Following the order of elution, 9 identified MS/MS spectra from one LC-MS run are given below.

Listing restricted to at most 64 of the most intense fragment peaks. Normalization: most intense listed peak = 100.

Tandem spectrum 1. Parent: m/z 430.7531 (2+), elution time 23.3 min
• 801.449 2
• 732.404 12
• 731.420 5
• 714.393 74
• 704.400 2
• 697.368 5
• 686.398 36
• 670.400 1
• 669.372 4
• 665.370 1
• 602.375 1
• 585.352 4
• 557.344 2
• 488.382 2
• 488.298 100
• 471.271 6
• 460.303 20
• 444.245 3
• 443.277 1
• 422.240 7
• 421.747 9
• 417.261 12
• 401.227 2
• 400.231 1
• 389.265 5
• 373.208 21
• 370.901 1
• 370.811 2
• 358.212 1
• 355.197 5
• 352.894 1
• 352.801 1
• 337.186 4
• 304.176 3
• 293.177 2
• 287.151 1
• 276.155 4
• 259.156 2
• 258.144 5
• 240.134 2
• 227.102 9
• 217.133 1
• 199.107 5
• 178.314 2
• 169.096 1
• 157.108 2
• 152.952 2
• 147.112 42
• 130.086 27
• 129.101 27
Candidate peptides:
* RFLAPEK (0.99)
Monoisotopic mass: 859.4916 Da; Precursor error: +0.1 ppm; Neutral mass: 859.492 Da
Labelled peaks:
• 801.449 2 "?"
• 732.404 12 "?"
• 731.420 5 "?"
• 714.393 74 "b6"
• 704.400 2 "y6"
• 697.368 5 "b6-17"
• 686.398 36 "a6"
• 670.400 1 "?"
• 669.372 4 "?"
• 665.370 1 "?"
• 602.375 1 "?"
• 585.352 4 "b5"
• 557.344 2 "?"
• 488.382 2 "?"
• 488.298 100 "b4"
• 471.271 6 "b4-17"
• 460.303 20 "a4"
• 444.245 3 "y4"
• 443.277 1 "?"
• 422.240 7 "p-17^2"
• 421.747 9 "p-18^2"
• 417.261 12 "b3"
• 401.227 2 "?"
• 400.231 1 "b3-17"
• 389.265 5 "a3"
• 373.208 21 "y3"
• 370.901 1 "?"
• 370.811 2 "?"
• 358.212 1 "?"
• 355.197 5 "y3-18"
• 352.894 1 "?"
• 352.801 1 "?"
• 337.186 4 "?"
• 304.176 3 "b2"
• 293.177 2 "b5^2"
• 287.151 1 "b2-17"
• 276.155 4 "y2"
• 259.156 2 "?"
• 258.144 5 "y2-18"
• 240.134 2 "?"
• 227.102 9 "internal-PE"
• 217.133 1 "?"
• 199.107 5 "internal-PE-28"
• 178.314 2 "?"
• 169.096 1 "internal-AP"
• 157.108 2 "?"
• 152.952 2 "?"
• 147.112 42 "y1"
• 130.086 27 "y1-17"
• 129.101 27 "y1-18"

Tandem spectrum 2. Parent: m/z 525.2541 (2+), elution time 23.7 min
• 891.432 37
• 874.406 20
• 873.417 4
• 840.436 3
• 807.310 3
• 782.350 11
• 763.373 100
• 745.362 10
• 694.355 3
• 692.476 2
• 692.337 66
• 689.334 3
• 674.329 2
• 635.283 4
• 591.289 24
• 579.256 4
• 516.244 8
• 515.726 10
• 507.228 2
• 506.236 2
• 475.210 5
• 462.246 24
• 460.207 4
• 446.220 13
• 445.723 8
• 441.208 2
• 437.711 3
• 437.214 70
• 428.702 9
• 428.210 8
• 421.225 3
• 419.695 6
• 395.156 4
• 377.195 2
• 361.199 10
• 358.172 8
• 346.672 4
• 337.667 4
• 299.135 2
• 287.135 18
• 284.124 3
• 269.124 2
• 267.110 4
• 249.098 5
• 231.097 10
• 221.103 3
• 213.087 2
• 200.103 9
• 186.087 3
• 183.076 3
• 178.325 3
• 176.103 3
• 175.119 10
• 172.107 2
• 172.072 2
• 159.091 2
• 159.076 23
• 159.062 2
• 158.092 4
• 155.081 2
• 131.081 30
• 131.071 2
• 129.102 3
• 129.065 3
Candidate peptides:
* SAQATETWR (0.99)
Monoisotopic mass: 1048.4938 Da; Precursor error: -0.1 ppm; Neutral mass: 1048.494 Da
Labelled peaks:
• 891.432 37 "y7"
• 874.406 20 "y7-17"
• 873.417 4 "y7-18"
• 840.436 3 "?"
• 807.310 3 "?"
• 782.350 11 "?"
• 763.373 100 "y6"
• 745.362 10 "y6-18"
• 694.355 3 "?"
• 692.476 2 "?"
• 692.337 66 "y5"
• 689.334 3 "?"
• 674.329 2 "y5-18"
• 635.283 4 "?"
• 591.289 24 "y4"
• 579.256 4 "?"
• 516.244 8 "p-18^2"
• 515.726 10 "?"
• 507.228 2 "?"
• 506.236 2 "?"
• 475.210 5 "?"
• 462.246 24 "y3"
• 460.207 4 "?"
• 446.220 13 "y7^2"
• 445.723 8 "?"
• 441.208 2 "b5-18"
• 437.711 3 "y7-17^2"
• 437.214 70 "y7-18^2"
• 428.702 9 "?"
• 428.210 8 "?"
• 421.225 3 "?"
• 419.695 6 "?"
• 395.156 4 "?"
• 377.195 2 "?"
• 361.199 10 "y2"
• 358.172 8 "b4"
• 346.672 4 "y5^2"
• 337.667 4 "y5-18^2"
• 299.135 2 "?"
• 287.135 18 "b3"
• 284.124 3 "?"
• 269.124 2 "b3-18"
• 267.110 4 "?"
• 249.098 5 "?"
• 231.097 10 "internal-TE"
• 221.103 3 "?"
• 213.087 2 "internal-TE-18"
• 200.103 9 "internal-AQ"
• 186.087 3 "?"
• 183.076 3 "?"
• 178.325 3 "?"
• 176.103 3 "?"
• 175.119 10 "y1"
• 172.107 2 "internal-AQ-28"
• 172.072 2 "?"
• 159.091 2 "immonium W"
• 159.076 23 "b2"
• 159.062 2 "?"
• 158.092 4 "y1-17"
• 155.081 2 "?"
• 131.081 30 "a2"
• 131.071 2 "?"
• 129.102 3 "?"
• 129.065 3 "?"

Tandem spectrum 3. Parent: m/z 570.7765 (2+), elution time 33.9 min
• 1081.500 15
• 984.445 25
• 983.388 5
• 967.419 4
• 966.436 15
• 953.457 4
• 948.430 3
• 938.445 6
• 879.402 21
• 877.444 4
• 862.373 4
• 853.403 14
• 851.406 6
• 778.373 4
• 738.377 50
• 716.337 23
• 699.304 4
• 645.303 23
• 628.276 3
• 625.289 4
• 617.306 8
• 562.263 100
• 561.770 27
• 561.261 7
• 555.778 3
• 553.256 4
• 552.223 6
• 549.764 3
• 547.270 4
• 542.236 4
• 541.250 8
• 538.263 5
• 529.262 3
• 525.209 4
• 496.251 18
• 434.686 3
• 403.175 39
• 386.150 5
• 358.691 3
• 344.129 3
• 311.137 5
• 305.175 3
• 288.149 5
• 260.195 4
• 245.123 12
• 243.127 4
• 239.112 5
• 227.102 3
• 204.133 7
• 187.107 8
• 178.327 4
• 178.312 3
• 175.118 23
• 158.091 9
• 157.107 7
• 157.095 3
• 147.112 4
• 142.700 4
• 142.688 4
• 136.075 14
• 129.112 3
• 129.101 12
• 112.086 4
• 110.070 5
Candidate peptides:
* RMDLEAYSR (0.99)
Monoisotopic mass: 1139.5393 Da; Precursor error: -0.8 ppm; Neutral mass: 1139.538 Da
Labelled peaks:
• 1081.500 15 "?"
• 984.445 25 "y8"
• 983.388 5 "?"
• 967.419 4 "y8-17"
• 966.436 15 "b8"
• 953.457 4 "?"
• 948.430 3 "b8-18"
• 938.445 6 "a8"
• 879.402 21 "b7"
• 877.444 4 "?"
• 862.373 4 "b7-17"
• 853.403 14 "y7"
• 851.406 6 "a7"
• 778.373 4 "?"
• 738.377 50 "y6"
• 716.337 23 "b6"
• 699.304 4 "?"
• 645.303 23 "b5"
• 628.276 3 "b5-17"
• 625.289 4 "y5"
• 617.306 8 "a5"
• 562.263 100 "p-17^2"
• 561.770 27 "p-18^2"
• 561.261 7 "?"
• 555.778 3 "?"
• 553.256 4 "?"
• 552.223 6 "?"
• 549.764 3 "?"
• 547.270 4 "?"
• 542.236 4 "?"
• 541.250 8 "?"
• 538.263 5 "?"
• 529.262 3 "?"
• 525.209 4 "?"
• 496.251 18 "y4"
• 434.686 3 "?"
• 403.175 39 "b3"
• 386.150 5 "b3-17"
• 358.691 3 "?"
• 344.129 3 "?"
• 311.137 5 "?"
• 305.175 3 "?"
• 288.149 5 "b2"
• 260.195 4 "?"
• 245.123 12 "y2-17"
• 243.127 4 "?"
• 239.112 5 "?"
• 227.102 3 "?"
• 204.133 7 "?"
• 187.107 8 "?"
• 178.327 4 "?"
• 178.312 3 "?"
• 175.118 23 "y1"
• 158.091 9 "y1-17"
• 157.107 7 "y1-18"
• 157.095 3 "?"
• 147.112 4 "?"
• 142.700 4 "?"
• 142.688 4 "?"
• 136.075 14 "immonium Y"
• 129.112 3 "a1"
• 129.101 12 "?"
• 112.086 4 "immonium R-17"
• 110.070 5 "?"

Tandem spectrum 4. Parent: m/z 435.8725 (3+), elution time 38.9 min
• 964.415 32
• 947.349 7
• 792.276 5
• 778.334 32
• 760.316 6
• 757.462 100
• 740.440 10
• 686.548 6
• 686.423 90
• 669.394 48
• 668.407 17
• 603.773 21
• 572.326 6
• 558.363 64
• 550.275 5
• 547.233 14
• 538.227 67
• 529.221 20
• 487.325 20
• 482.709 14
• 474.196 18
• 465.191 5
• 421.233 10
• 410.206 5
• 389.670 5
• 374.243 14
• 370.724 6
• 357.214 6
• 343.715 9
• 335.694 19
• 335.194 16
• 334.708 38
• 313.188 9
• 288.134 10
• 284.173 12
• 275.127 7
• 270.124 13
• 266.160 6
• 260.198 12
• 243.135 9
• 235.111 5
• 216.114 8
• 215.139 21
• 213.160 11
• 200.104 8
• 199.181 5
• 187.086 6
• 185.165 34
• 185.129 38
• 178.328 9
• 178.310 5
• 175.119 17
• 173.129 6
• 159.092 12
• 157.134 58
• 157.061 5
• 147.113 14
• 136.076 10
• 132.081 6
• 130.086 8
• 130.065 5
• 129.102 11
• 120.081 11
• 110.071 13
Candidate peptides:
* VLEWC[+125.0477]EHHK (0.99)
Monoisotopic mass: 1304.5972 Da; Precursor error: -1.2 ppm; Neutral mass: 1304.596 Da
Labelled peaks:
• 964.415 32 "y6"
• 947.349 7 "?"
• 792.276 5 "?"
• 778.334 32 "y5"
• 760.316 6 "y5-18"
• 757.462 100 "?"
• 740.440 10 "?"
• 686.548 6 "?"
• 686.423 90 "?"
• 669.394 48 "?"
• 668.407 17 "?"
• 603.773 21 "y8^2"
• 572.326 6 "?"
• 558.363 64 "?"
• 550.275 5 "y4"
• 547.233 14 "y7^2"
• 538.227 67 "y7-18^2"
• 529.221 20 "?"
• 487.325 20 "?"
• 482.709 14 "y6^2"
• 474.196 18 "y6-17^2"
• 465.191 5 "?"
• 421.233 10 "y3"
• 410.206 5 "?"
• 389.670 5 "y5^2"
• 374.243 14 "?"
• 370.724 6 "?"
• 357.214 6 "?"
• 343.715 9 "?"
• 335.694 19 "?"
• 335.194 16 "?"
• 334.708 38 "?"
• 313.188 9 "?"
• 288.134 10 "?"
• 284.173 12 "y2"
• 275.127 7 "?"
• 270.124 13 "?"
• 266.160 6 "y2-18"
• 260.198 12 "?"
• 243.135 9 "?"
• 235.111 5 "?"
• 216.114 8 "?"
• 215.139 21 "?"
• 213.160 11 "b2"
• 200.104 8 "?"
• 199.181 5 "?"
• 187.086 6 "?"
• 185.165 34 "a2"
• 185.129 38 "?"
• 178.328 9 "?"
• 178.310 5 "?"
• 175.119 17 "?"
• 173.129 6 "?"
• 159.092 12 "immonium W"
• 157.134 58 "?"
• 157.061 5 "?"
• 147.113 14 "y1"
• 136.076 10 "?"
• 132.081 6 "?"
• 130.086 8 "y1-17"
• 130.065 5 "?"
• 129.102 11 "y1-18"
• 120.081 11 "?"
• 110.071 13 "immonium H"
Looks chimeric with: IAQALNLK, 2+, precursor 435.77. Ions: b2 (185.13), y2 (260.20), b3 (313.19), y3 (374.24), y4 (487.33), y5 (558.36), y6 (686.42), y7 (757.46)

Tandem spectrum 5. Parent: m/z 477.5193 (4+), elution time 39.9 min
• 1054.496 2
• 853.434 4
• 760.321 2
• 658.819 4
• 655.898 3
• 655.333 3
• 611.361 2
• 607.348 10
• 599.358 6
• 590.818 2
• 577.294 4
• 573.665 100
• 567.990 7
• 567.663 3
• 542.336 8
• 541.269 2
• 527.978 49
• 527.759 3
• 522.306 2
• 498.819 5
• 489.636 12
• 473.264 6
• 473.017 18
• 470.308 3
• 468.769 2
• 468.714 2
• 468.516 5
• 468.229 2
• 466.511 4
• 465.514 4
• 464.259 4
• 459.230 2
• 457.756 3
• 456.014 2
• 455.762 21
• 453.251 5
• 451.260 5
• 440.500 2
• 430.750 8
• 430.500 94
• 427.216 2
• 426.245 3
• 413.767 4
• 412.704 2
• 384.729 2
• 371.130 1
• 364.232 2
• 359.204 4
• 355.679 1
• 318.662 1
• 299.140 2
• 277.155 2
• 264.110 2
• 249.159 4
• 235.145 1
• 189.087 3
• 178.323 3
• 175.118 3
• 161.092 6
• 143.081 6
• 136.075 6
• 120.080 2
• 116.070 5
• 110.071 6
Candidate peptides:
* STHDRLNSGLVVLRPSR (0.99)
Monoisotopic mass: 1906.0497 Da; Precursor error: -0.8 ppm; Neutral mass: 1906.048 Da
Labelled peaks:
• 1054.496 2 "?"
• 853.434 4 "?"
• 760.321 2 "?"
• 658.819 4 "?"
• 655.898 3 "y12^2"
• 655.333 3 "?"
• 611.361 2 "y5-17"
• 607.348 10 "y16^3"
• 599.358 6 "y11^2"
• 590.818 2 "?"
• 577.294 4 "?"
• 573.665 100 "y15^3"
• 567.990 7 "?"
• 567.663 3 "?"
• 542.336 8 "y10^2"
• 541.269 2 "b10^2"
• 527.978 49 "y14^3"
• 527.759 3 "?"
• 522.306 2 "?"
• 498.819 5 "y9^2"
• 489.636 12 "y13^3"
• 473.264 6 "p-17^4"
• 473.017 18 "p-18^4"
• 470.308 3 "y8^2"
• 468.769 2 "?"
• 468.714 2 "?"
• 468.516 5 "?"
• 468.229 2 "?"
• 466.511 4 "?"
• 465.514 4 "?"
• 464.259 4 "?"
• 459.230 2 "?"
• 457.756 3 "?"
• 456.014 2 "y16^4 M+1"
• 455.762 21 "y16^4"
• 453.251 5 "?"
• 451.260 5 "?"
• 440.500 2 "?"
• 430.750 8 "y15^4 M+1"
• 430.500 94 "y15^4"
• 427.216 2 "?"
• 426.245 3 "?"
• 413.767 4 "y7^2"
• 412.704 2 "b7^2"
• 384.729 2 "?"
• 371.130 1 "?"
• 364.232 2 "y6^2"
• 359.204 4 "y3"
• 355.679 1 "b6^2"
• 318.662 1 "?"
• 299.140 2 "b5^2"
• 277.155 2 "?"
• 264.110 2 "?"
• 249.159 4 "?"
• 235.145 1 "?"
• 189.087 3 "b2"
• 178.323 3 "?"
• 175.118 3 "y1"
• 161.092 6 "a2"
• 143.081 6 "?"
• 136.075 6 "?"
• 120.080 2 "?"
• 116.070 5 "?"
• 110.071 6 "immonium H"

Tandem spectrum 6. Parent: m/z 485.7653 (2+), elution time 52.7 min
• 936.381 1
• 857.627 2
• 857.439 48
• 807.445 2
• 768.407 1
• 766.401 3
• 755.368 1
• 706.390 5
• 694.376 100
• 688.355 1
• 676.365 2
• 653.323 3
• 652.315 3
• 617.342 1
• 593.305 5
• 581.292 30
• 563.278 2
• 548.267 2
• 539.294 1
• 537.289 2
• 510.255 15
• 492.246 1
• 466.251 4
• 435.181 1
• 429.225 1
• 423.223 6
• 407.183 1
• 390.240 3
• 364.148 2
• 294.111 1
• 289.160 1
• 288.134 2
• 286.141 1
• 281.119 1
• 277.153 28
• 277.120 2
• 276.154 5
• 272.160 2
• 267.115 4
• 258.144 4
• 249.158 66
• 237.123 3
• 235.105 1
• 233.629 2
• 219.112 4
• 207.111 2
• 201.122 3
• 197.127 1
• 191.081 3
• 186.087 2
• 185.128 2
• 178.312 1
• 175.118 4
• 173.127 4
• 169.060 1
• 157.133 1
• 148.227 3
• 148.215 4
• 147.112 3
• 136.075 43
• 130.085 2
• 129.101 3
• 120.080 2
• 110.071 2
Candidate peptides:
* IYLASFEK (0.99)
Monoisotopic mass: 969.5171 Da; Precursor error: -1.1 ppm; Neutral mass: 969.516 Da
Labelled peaks:
• 936.381 1 "?"
• 857.627 2 "?"
• 857.439 48 "y7"
• 807.445 2 "?"
• 768.407 1 "?"
• 766.401 3 "?"
• 755.368 1 "?"
• 706.390 5 "?"
• 694.376 100 "y6"
• 688.355 1 "?"
• 676.365 2 "y6-18"
• 653.323 3 "?"
• 652.315 3 "?"
• 617.342 1 "?"
• 593.305 5 "?"
• 581.292 30 "y5"
• 563.278 2 "y5-18"
• 548.267 2 "?"
• 539.294 1 "?"
• 537.289 2 "?"
• 510.255 15 "y4"
• 492.246 1 "y4-18"
• 466.251 4 "?"
• 435.181 1 "?"
• 429.225 1 "y7^2"
• 423.223 6 "y3"
• 407.183 1 "?"
• 390.240 3 "b3"
• 364.148 2 "internal-SFE"
• 294.111 1 "?"
• 289.160 1 "?"
• 288.134 2 "?"
• 286.141 1 "?"
• 281.119 1 "?"
• 277.153 28 "b2"
• 277.120 2 "internal-FE"
• 276.154 5 "y2"
• 272.160 2 "internal-LAS"
• 267.115 4 "?"
• 258.144 4 "y2-18"
• 249.158 66 "a2"
• 237.123 3 "?"
• 235.105 1 "?"
• 233.629 2 "?"
• 219.112 4 "?"
• 207.111 2 "?"
• 201.122 3 "?"
• 197.127 1 "?"
• 191.081 3 "?"
• 186.087 2 "?"
• 185.128 2 "internal-LA"
• 178.312 1 "?"
• 175.118 4 "?"
• 173.127 4 "?"
• 169.060 1 "?"
• 157.133 1 "internal-LA-28"
• 148.227 3 "?"
• 148.215 4 "?"
• 147.112 3 "y1"
• 136.075 43 "immonium Y"
• 130.085 2 "y1-17"
• 129.101 3 "y1-18"
• 120.080 2 "immonium F"
• 110.071 2 "?"

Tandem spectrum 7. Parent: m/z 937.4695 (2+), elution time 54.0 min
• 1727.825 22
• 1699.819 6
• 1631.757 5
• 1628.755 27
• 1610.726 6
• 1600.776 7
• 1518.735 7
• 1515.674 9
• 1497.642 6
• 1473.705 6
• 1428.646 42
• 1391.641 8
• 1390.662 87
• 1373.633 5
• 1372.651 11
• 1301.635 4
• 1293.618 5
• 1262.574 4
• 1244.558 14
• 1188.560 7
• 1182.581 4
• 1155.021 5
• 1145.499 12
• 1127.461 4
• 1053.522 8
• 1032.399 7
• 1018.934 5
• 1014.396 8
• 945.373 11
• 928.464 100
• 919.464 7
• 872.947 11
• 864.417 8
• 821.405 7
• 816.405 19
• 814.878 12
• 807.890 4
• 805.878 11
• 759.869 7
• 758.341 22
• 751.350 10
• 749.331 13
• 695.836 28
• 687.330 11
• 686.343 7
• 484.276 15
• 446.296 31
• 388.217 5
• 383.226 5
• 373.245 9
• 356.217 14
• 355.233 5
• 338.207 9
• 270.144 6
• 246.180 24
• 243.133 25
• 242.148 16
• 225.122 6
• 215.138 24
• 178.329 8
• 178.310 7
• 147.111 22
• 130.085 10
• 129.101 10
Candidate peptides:
* EILQPGGSRDEMDSLVK (0.99)
Monoisotopic mass: 1872.9251 Da; Precursor error: -0.4 ppm; Neutral mass: 1872.924 Da
Labelled peaks:
• 1727.825 22 "b16"
• 1699.819 6 "a16"
• 1631.757 5 "?"
• 1628.755 27 "b15"
• 1610.726 6 "b15-18"
• 1600.776 7 "?"
• 1518.735 7 "y14"
• 1515.674 9 "b14"
• 1497.642 6 "b14-18"
• 1473.705 6 "?"
• 1428.646 42 "b13"
• 1391.641 8 "?"
• 1390.662 87 "y13"
• 1373.633 5 "y13-17"
• 1372.651 11 "y13-18"
• 1301.635 4 "?"
• 1293.618 5 "y12"
• 1262.574 4 "?"
• 1244.558 14 "?"
• 1188.560 7 "?"
• 1182.581 4 "b11"
• 1155.021 5 "?"
• 1145.499 12 "?"
• 1127.461 4 "?"
• 1053.522 8 "b10"
• 1032.399 7 "?"
• 1018.934 5 "?"
• 1014.396 8 "?"
• 945.373 11 "?"
• 928.464 100 "p-18^2"
• 919.464 7 "?"
• 872.947 11 "y16^2"
• 864.417 8 "b16^2"
• 821.405 7 "y7"
• 816.405 19 "y15^2"
• 814.878 12 "b15^2"
• 807.890 4 "y15-17^2"
• 805.878 11 "b15-18^2"
• 759.869 7 "y14^2"
• 758.341 22 "b14^2"
• 751.350 10 "y14-17^2"
• 749.331 13 "b14-18^2"
• 695.836 28 "y13^2"
• 687.330 11 "y13-17^2"
• 686.343 7 "?"
• 484.276 15 "b4"
• 446.296 31 "y4"
• 388.217 5 "?"
• 383.226 5 "?"
• 373.245 9 "?"
• 356.217 14 "b3"
• 355.233 5 "internal-ILQ"
• 338.207 9 "b3-18"
• 270.144 6 "?"
• 246.180 24 "y2"
• 243.133 25 "b2"
• 242.148 16 "internal-LQ"
• 225.122 6 "b2-18"
• 215.138 24 "a2"
• 178.329 8 "?"
• 178.310 7 "?"
• 147.111 22 "y1"
• 130.085 10 "y1-17"
• 129.101 10 "y1-18"

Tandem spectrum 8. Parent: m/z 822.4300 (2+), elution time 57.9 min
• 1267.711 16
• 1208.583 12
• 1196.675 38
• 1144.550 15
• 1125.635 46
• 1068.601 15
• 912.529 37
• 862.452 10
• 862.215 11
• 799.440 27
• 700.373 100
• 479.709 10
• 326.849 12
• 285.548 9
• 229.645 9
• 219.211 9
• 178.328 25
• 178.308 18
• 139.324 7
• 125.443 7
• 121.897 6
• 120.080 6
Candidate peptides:
* SMSAAAGGVLVPGSGGIGR (0.90)
Monoisotopic mass: 1642.8461 Da; Precursor error: -0.4 ppm; Neutral mass: 1642.845 Da
Labelled peaks:
• 1267.711 16 "y15"
• 1208.583 12 "?"
• 1196.675 38 "y14"
• 1144.550 15 "?"
• 1125.635 46 "y13"
• 1068.601 15 "?"
• 912.529 37 "y10"
• 862.452 10 "?"
• 862.215 11 "?"
• 799.440 27 "y9"
• 700.373 100 "y8"
• 479.709 10 "?"
• 326.849 12 "?"
• 285.548 9 "?"
• 229.645 9 "?"
• 219.211 9 "?"
• 178.328 25 "?"
• 178.308 18 "?"
• 139.324 7 "?"
• 125.443 7 "?"
• 121.897 6 "?"
• 120.080 6 "?"

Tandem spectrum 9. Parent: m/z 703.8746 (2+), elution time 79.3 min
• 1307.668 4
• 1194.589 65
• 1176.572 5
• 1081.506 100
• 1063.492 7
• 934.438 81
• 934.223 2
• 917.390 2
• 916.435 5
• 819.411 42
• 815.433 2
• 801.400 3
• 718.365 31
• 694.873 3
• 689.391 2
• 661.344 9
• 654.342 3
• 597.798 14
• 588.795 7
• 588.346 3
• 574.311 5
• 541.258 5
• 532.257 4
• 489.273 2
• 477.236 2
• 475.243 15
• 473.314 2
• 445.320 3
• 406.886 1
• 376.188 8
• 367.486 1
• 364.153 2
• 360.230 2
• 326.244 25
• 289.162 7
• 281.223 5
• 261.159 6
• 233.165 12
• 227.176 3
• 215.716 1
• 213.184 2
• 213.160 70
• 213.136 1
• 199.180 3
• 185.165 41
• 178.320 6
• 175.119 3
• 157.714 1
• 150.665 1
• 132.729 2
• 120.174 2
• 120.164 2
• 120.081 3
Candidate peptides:
* VLLFDTGSVWNR (0.99)
Monoisotopic mass: 1405.7354 Da; Precursor error: -0.5 ppm; Neutral mass: 1405.735 Da
Labelled peaks:
• 1307.668 4 "y11"
• 1194.589 65 "y10"
• 1176.572 5 "y10-18"
• 1081.506 100 "y9"
• 1063.492 7 "y9-18"
• 934.438 81 "y8"
• 934.223 2 "?"
• 917.390 2 "?"
• 916.435 5 "y8-18"
• 819.411 42 "y7"
• 815.433 2 "b8-18"
• 801.400 3 "y7-18"
• 718.365 31 "y6"
• 694.873 3 "p-18^2"
• 689.391 2 "b6"
• 661.344 9 "y5"
• 654.342 3 "y11^2"
• 597.798 14 "y10^2"
• 588.795 7 "y10-18^2"
• 588.346 3 "b5"
• 574.311 5 "y4"
• 541.258 5 "y9^2"
• 532.257 4 "y9-18^2"
• 489.273 2 "internal-LLFD"
• 477.236 2 "internal-LFDT"
• 475.243 15 "y3"
• 473.314 2 "b4"
• 445.320 3 "a4"
• 406.886 1 "?"
• 376.188 8 "internal-LFD"
• 367.486 1 "?"
• 364.153 2 "internal-FDT"
• 360.230 2 "?"
• 326.244 25 "b3"
• 289.162 7 "y2"
• 281.223 5 "?"
• 261.159 6 "internal-LF"
• 233.165 12 "internal-LF-28"
• 227.176 3 "internal-LL"
• 215.716 1 "?"
• 213.184 2 "?"
• 213.160 70 "b2"
• 213.136 1 "?"
• 199.180 3 "internal-LL-28"
• 185.165 41 "a2"
• 178.320 6 "?"
• 175.119 3 "y1"
• 157.714 1 "?"
• 150.665 1 "?"
• 132.729 2 "?"
• 120.174 2 "?"
• 120.164 2 "?"
• 120.081 3 "immonium F"

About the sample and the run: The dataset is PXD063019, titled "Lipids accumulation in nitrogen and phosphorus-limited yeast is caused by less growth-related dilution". Organisms in this study: Yarrowia lipolytica and Rhodotorula toruloides. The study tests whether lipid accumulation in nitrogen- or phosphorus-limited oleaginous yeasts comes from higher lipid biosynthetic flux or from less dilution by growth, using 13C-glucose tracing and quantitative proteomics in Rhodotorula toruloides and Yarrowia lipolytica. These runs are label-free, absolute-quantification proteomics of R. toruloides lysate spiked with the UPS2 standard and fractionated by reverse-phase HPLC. Enzymatic digestion was performed using trypsin. Fragmentation used: HCD.